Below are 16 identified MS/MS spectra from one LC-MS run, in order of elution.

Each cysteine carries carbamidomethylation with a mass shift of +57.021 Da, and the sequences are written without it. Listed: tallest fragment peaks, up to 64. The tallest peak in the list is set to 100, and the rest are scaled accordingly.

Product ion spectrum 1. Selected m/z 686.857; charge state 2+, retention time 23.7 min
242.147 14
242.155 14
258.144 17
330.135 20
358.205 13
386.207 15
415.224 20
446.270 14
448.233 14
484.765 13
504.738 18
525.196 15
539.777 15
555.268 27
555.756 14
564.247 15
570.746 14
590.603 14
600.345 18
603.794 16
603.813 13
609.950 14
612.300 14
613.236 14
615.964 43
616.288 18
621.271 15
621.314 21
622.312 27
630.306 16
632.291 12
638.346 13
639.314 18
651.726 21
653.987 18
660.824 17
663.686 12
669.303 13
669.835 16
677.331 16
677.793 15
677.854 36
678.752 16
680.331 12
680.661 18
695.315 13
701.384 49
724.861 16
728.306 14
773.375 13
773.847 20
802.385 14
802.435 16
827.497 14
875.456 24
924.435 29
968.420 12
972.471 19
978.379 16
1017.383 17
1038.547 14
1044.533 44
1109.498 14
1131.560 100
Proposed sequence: LQSGGQTTGPKGEI
Reliability: 0.99
Fragment matches: b2 at 242.147, b4 at 386.207, y6 at 600.345, b13-H2O^2 at 612.300, b13^2 at 621.314, y13^2 at 630.306, parent-H2O^2 at 677.854, y7 at 701.384, b8 at 773.375, y8 at 802.435, y11 at 1044.533, y12 at 1131.560

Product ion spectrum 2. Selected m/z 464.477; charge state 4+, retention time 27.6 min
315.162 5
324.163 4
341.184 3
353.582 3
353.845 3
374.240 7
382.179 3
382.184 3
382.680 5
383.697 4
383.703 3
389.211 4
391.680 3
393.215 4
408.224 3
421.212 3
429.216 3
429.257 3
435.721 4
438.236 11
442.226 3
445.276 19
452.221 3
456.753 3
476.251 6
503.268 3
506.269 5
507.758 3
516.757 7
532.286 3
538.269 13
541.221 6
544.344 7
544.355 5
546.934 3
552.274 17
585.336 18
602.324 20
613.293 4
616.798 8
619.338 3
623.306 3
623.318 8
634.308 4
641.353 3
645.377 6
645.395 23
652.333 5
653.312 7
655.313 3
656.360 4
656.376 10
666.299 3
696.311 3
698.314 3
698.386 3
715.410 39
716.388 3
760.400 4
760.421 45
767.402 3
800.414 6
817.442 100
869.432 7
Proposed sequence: AEHLDRFPHEFSGGQK
Reliability: 0.90
Fragment matches: y4 at 389.211, y5 at 476.251, b9^2 at 552.274, b10^2 at 616.798, y6 at 623.318, b7 at 869.432

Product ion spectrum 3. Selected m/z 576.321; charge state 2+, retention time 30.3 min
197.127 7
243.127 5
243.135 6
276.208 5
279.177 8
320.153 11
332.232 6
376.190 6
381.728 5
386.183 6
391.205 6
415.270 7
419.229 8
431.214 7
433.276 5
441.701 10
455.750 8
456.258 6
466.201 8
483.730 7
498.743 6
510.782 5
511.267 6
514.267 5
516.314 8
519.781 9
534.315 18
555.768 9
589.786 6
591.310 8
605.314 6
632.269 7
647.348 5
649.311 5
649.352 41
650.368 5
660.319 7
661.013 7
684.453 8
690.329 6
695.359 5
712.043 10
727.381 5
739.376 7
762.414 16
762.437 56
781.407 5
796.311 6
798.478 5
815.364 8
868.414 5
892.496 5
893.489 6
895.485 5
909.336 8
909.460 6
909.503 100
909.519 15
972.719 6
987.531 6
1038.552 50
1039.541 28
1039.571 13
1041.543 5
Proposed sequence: IEFIDTTGKK
Reliability: 0.99
Fragment matches: b2 at 243.135, y3 at 332.232, internal-FID at 376.190, y7^2 at 381.728, y4-H2O at 415.270, internal-IDTT at 431.214, y4 at 433.276, y9-H2O^2 at 510.782, y9-NH3^2 at 511.267, y5-H2O at 516.314, y9^2 at 519.781, y5 at 534.315, y6 at 649.352, y7 at 762.437, y8 at 909.503, b9-H2O at 987.531, y9 at 1038.552

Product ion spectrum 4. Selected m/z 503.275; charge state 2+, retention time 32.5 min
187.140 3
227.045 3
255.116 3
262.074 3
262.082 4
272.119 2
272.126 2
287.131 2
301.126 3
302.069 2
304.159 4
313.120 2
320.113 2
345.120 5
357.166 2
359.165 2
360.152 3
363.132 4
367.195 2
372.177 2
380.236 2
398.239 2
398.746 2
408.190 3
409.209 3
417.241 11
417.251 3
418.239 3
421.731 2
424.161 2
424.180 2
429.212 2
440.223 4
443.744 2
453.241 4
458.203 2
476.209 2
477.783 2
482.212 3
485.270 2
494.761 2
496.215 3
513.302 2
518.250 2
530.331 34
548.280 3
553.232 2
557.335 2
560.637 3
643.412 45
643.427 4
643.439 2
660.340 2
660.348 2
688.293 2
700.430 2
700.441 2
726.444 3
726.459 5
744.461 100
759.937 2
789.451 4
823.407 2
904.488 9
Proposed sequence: TCTILIER
Reliability: 0.99
Fragment matches: b2 at 262.082, y2-NH3 at 287.131, y2 at 304.159, b3-H2O at 345.120, b3 at 363.132, y3 at 417.241, y7-H2O^2 at 443.744, b4-H2O at 458.203, b4 at 476.209, parent-NH3^2 at 494.761, y4-NH3 at 513.302, y4 at 530.331, y5 at 643.412, y6-H2O at 726.444, y6 at 744.461, y7 at 904.488

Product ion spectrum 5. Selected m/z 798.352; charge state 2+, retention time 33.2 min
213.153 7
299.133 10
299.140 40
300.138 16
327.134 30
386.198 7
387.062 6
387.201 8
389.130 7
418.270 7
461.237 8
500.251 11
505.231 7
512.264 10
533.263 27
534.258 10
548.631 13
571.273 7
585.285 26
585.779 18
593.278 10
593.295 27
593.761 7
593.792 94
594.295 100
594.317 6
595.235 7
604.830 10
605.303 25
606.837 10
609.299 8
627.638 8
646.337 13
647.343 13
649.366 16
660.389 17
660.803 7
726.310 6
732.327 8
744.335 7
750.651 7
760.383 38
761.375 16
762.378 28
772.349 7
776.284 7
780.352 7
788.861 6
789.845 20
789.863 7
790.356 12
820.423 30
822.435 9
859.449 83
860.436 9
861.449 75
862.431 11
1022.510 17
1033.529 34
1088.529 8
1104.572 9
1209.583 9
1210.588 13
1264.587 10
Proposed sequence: CGNCANVCELTAVK
Reliability: 0.90
Fragment matches: y4 at 418.270, y6 at 660.389, b7 at 776.284, parent-NH3^2 at 789.845, y7 at 820.423, y9 at 1033.529, y10 at 1104.572, y11 at 1264.587

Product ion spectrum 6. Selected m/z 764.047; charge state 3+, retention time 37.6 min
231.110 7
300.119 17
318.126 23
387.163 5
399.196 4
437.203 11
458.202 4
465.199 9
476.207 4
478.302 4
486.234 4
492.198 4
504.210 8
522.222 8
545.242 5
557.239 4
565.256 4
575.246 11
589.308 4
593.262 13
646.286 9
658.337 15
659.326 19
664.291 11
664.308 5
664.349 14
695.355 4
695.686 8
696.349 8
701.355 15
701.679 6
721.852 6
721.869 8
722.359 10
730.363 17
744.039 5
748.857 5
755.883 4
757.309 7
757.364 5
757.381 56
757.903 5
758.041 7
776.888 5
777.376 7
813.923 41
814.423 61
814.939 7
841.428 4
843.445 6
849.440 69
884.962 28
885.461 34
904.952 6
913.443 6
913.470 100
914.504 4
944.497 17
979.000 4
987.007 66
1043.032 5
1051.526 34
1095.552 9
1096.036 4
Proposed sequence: TSEFGAAIADNGQGREHAFLAK
Reliability: 0.90
Fragment matches: b3-H2O at 300.119, b3 at 318.126, a4 at 437.203, b4 at 465.199, y4 at 478.302, b5-H2O at 504.210, b5 at 522.222, b6-H2O at 575.246, b6 at 593.262, b7-H2O at 646.286, y19^3 at 658.337, b7 at 664.291, y12^2 at 664.349, y20^3 at 701.355, y13^2 at 721.852, y21^3 at 730.363, y14-NH3^2 at 748.857, y14^2 at 757.381, parent-H2O^3 at 758.041, b8 at 777.376, y15^2 at 813.923, y15^2 M+1 at 814.423, y16^2 at 849.440, y17^2 at 884.962, y17^2 M+1 at 885.461, y18-NH3^2 at 904.952, y18^2 at 913.470, y19^2 at 987.007, y20^2 at 1051.526

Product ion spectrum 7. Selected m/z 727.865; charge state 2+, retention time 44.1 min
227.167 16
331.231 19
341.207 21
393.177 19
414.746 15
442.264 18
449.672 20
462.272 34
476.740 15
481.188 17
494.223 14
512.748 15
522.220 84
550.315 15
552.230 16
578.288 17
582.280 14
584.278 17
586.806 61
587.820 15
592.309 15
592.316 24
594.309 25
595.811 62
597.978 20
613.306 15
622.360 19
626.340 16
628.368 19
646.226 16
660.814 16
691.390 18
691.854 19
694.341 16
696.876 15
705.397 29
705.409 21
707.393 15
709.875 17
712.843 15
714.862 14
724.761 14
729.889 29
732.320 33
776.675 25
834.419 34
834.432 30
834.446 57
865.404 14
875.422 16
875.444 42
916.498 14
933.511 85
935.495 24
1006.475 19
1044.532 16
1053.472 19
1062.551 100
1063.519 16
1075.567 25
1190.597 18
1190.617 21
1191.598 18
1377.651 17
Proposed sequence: TYQEVEIMGSLGK
Reliability: 0.99
Fragment matches: b3 at 393.177, a4 at 494.223, b4 at 522.220, y11-H2O^2 at 586.806, y6 at 592.309, y11^2 at 595.811, y7 at 705.397, b6-H2O at 732.320, y8 at 834.432, y9-NH3 at 916.498, y9 at 933.511, y10-H2O at 1044.532, y10 at 1062.551, y11 at 1190.617

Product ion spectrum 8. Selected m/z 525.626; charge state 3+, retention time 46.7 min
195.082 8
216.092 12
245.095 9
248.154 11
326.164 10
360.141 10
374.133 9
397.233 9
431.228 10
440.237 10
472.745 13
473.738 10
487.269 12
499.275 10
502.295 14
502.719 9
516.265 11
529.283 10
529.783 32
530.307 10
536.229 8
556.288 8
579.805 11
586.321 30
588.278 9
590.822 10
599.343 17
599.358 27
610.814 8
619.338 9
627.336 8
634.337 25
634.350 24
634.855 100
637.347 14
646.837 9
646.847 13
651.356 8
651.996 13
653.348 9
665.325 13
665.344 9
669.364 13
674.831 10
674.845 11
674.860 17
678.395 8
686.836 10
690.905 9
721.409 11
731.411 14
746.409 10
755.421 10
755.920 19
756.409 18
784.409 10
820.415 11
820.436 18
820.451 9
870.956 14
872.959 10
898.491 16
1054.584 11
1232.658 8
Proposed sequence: IIGHTFIDVFERK
Reliability: 0.90
Fragment matches: y10^3 at 431.228, b8-H2O^2 at 440.237, y10-H2O^2 at 637.347, b6-H2O at 651.356, b6 at 669.364, y11^2 at 674.860, y5 at 678.395, y12^2 at 731.411

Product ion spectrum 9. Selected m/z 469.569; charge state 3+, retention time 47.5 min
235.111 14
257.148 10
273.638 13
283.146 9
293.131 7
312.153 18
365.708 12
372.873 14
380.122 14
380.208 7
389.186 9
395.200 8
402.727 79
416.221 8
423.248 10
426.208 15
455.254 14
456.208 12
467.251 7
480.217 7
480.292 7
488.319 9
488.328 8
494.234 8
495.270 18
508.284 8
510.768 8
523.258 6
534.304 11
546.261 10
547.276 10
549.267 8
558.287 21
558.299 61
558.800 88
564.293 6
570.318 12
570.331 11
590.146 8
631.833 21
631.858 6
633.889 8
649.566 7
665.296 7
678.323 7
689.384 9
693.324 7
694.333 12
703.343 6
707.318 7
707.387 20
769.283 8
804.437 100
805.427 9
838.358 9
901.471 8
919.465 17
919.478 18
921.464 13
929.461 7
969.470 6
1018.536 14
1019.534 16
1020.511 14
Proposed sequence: SGFPVDPHFLYK
Reliability: 0.90
Fragment matches: internal-PVD at 312.153, b4 at 389.186, y6^2 at 402.727, internal-PHFL at 495.270, b10^2 at 549.267, y9^2 at 558.299, y4 at 570.331, y10^2 at 631.833, y5 at 707.387, y6 at 804.437, y7-H2O at 901.471, y7 at 919.465, y8 at 1018.536, y8 M+1 at 1019.534

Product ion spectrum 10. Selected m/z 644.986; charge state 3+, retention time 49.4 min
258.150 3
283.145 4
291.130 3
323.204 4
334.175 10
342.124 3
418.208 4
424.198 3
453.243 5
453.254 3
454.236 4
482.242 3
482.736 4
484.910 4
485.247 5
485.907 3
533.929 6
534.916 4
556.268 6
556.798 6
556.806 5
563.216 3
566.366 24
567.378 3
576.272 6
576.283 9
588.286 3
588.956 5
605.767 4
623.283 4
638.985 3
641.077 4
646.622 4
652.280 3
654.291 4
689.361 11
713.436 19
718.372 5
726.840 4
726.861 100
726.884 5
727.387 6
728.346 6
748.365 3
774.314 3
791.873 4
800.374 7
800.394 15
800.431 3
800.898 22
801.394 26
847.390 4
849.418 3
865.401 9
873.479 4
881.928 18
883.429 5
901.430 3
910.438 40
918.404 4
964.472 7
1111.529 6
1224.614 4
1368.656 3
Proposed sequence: IGYFPEDTHAILWNEK
Reliability: 0.90
Fragment matches: b3 at 334.175, y13^3 at 533.929, y4 at 576.283, y14^3 at 588.286, parent-H2O^3 at 638.985, y5 at 689.361, y12^2 at 726.861, y13-NH3^2 at 791.873, y13^2 at 800.394, y13^2 M+1 at 800.898, y13^2 M+2 at 801.394, y7 at 873.479, y14^2 at 881.928, y15-H2O^2 at 901.430, y15^2 at 910.438

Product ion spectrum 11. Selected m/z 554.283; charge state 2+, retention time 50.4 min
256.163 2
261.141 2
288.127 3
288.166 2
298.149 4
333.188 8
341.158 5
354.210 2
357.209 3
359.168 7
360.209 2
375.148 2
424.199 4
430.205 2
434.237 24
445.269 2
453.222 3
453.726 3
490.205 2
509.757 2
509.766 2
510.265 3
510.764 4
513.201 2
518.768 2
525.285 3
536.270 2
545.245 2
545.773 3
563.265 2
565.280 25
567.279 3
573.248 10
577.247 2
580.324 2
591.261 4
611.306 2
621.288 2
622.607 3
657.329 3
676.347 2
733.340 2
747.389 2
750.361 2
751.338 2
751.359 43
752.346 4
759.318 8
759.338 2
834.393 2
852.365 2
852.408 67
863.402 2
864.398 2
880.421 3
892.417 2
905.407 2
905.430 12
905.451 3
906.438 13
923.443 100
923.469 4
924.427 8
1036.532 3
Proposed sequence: ALATWMTWK
Reliability: 0.99
Fragment matches: b3 at 256.163, y2 at 333.188, internal-ATW-H2O at 341.158, b4 at 357.209, internal-ATW at 359.168, y3 at 434.237, y7-H2O^2 at 453.222, y7-H2O^2 M+1 at 453.726, y8-H2O^2 at 509.766, y8-NH3^2 at 510.265, y8-NH3^2 M+1 at 510.764, y8^2 at 518.768, b5-H2O at 525.285, parent-NH3^2 at 545.773, y4 at 565.280, y5-H2O at 733.340, y5 at 751.359, y6-H2O at 834.393, y6 at 852.408, y7-H2O at 905.430, y7-H2O M+1 at 906.438, y7 at 923.443, y8 at 1036.532

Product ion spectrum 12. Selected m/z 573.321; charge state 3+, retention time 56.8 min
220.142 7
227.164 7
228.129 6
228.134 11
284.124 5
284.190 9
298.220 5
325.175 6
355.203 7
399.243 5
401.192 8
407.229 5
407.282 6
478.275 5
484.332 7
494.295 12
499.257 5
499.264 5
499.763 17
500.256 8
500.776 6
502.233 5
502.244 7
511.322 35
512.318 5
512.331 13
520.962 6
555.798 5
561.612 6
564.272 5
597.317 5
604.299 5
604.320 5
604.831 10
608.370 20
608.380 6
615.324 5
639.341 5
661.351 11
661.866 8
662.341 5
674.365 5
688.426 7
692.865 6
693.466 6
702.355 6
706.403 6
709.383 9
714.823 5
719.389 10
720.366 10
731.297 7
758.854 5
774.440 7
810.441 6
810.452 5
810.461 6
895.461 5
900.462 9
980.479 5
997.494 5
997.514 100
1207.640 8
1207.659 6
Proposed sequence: VALLNPLPGDIISHMK
Reliability: 0.99
Fragment matches: internal-LN at 228.134, b5-NH3 at 494.295, y9^2 at 499.257, y4 at 502.244, b5 at 511.322, y10^2 at 555.798, y5-H2O at 597.317, y11^2 at 604.320, b6 at 608.380, y5 at 615.324, y12^2 at 661.351, y13-NH3^2 at 709.383, y14^2 at 774.440, y8 at 900.462, y9-NH3 at 980.479, y9 at 997.514, y11 at 1207.659

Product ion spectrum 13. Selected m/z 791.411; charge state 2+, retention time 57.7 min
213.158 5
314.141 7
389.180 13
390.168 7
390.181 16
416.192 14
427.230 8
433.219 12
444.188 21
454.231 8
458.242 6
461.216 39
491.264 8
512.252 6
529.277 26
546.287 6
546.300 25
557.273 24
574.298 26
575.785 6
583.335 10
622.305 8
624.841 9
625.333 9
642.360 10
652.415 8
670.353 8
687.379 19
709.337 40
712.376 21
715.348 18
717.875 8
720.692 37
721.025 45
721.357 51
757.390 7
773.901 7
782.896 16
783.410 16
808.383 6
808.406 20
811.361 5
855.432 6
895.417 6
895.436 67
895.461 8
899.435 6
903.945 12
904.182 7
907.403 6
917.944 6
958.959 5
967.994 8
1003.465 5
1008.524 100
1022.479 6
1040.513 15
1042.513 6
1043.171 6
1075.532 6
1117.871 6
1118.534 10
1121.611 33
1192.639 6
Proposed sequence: FGANAILSVSMCALK
Reliability: 0.99
Fragment matches: b4 at 390.181, a5 at 433.219, b5-NH3 at 444.188, b5 at 461.216, y4 at 491.264, a6 at 546.300, b6-NH3 at 557.273, b6 at 574.298, y5 at 622.305, b7-NH3 at 670.353, b7 at 687.379, y6 at 709.337, y14^2 at 717.875, b8-NH3 at 757.390, parent-NH3^2 at 782.896, y7 at 808.406, y8 at 895.436, y9 at 1008.524, y10 at 1121.611, y11 at 1192.639

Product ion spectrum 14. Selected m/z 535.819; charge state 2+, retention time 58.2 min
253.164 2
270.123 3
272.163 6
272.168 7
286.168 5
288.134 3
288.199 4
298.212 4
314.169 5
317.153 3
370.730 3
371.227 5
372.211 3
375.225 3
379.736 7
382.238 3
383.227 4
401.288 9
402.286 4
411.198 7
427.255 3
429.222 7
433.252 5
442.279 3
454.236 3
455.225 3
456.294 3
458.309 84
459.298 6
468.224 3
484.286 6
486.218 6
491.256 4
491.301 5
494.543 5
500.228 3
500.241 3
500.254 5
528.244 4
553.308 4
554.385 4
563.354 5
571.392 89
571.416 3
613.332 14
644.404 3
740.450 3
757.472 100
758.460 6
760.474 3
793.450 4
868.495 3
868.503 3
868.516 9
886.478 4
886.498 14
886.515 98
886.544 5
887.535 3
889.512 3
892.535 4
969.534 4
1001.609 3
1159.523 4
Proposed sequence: ALEWLGLIR
Reliability: 0.99
Fragment matches: y2 at 288.199, b3 at 314.169, y6-NH3^2 at 370.730, y3 at 401.288, y4 at 458.309, y8-H2O^2 at 491.301, b4 at 500.254, y5 at 571.392, b5 at 613.332, y6-NH3 at 740.450, y6 at 757.472, y7-H2O at 868.503, y7 at 886.515

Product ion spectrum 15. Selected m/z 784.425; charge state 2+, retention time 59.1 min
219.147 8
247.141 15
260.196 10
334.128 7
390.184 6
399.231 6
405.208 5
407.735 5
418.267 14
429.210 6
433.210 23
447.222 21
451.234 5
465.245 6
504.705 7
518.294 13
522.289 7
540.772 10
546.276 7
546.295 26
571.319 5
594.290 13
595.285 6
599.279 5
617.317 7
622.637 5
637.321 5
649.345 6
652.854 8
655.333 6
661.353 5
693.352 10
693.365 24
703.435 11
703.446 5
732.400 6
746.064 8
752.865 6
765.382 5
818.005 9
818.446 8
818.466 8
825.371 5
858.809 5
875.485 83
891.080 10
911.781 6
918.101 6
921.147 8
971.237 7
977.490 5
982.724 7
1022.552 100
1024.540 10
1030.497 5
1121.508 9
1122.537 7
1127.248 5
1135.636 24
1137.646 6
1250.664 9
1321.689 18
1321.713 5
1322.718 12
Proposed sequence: FVADLFGDTAISAIK
Reliability: 0.99
Fragment matches: a2 at 219.147, b2 at 247.141, y2 at 260.196, y4 at 418.267, b4 at 433.210, internal-ADLF at 447.222, a5 at 518.294, b5 at 546.295, y12-NH3^2 at 617.317, y13^2 at 661.353, b6 at 693.365, y7 at 703.435, y8 at 818.466, y9 at 875.485, y10 at 1022.552, y11 at 1135.636, y12 at 1250.664, y13 at 1321.689

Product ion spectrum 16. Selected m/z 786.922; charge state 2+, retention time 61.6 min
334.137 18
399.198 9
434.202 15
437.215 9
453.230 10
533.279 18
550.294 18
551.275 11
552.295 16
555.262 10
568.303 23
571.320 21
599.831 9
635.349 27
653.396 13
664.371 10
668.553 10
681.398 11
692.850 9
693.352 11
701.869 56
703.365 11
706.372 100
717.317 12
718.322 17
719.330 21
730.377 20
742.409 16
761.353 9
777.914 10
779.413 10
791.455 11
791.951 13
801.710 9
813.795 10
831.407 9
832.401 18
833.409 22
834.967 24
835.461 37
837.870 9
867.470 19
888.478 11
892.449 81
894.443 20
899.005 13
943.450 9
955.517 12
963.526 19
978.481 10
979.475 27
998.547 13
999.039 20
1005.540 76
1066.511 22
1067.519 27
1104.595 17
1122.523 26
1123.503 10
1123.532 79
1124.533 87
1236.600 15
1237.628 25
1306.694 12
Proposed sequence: IGPNSVIWPGVFMR
Reliability: 0.99
Fragment matches: y3 at 453.230, b6-H2O at 550.294, b6-NH3 at 551.275, y4 at 552.295, b6 at 568.303, a7 at 653.396, b7-NH3 at 664.371, b7 at 681.398, y12-NH3^2 at 693.352, y12^2 at 701.869, y6 at 706.372, y13^2 at 730.377, parent-H2O^2 at 777.914, b8 at 867.470, y7 at 892.449, y8 at 1005.540, y9 at 1104.595

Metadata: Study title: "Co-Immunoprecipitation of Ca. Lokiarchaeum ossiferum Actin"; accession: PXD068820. The sample was taken from Candidatus Lokiarchaeum ossiferum. Sample conditions: material: formaldehyde-crosslinked cell lysate; treatment: IgG beads (control); extract: immunoprecipitation, on-bead digest. Digestion was done with trypsin. Data acquired on timsTOF HT.